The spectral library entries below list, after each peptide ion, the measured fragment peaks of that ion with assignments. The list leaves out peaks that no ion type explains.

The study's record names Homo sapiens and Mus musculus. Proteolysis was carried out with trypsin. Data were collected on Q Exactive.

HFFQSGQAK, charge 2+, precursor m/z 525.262
84.045 9 immonium Q-NH3
84.081 30 immonium K-NH3
101.071 8 immonium Q
101.108 2 immonium K
110.071 100 immonium H
120.081 5 immonium F
129.102 50 y1-H2O
130.086 11 y1-NH3
147.113 18 y1
158.093 2 int GQ-CO
186.088 2 int GQ
200.140 3 y2-H2O
201.123 2 y2-NH3
218.150 12 y2
257.139 42 a2
273.121 4 int QSG
276.135 3 int FQ
285.134 45 b2
343.657 2 b6-H2O++
344.158 3 int SGQA
346.211 2 y3
401.180 2 int QSGQ
403.231 5 y4
414.192 9 b3-H2O
423.204 2 int FFQ
432.208 4 b3
490.263 12 y5
516.256 4 parent-H2O++
516.755 5 parent-NH3++
560.263 3 b4
601.296 5 y6-NH3
618.320 5 y6
647.298 2 b5
686.312 2 b6-H2O
704.320 5 b6
765.388 36 y7
832.370 6 b7
895.434 2 y8-NH3
903.419 3 b8
912.457 25 y8
Probability: 99%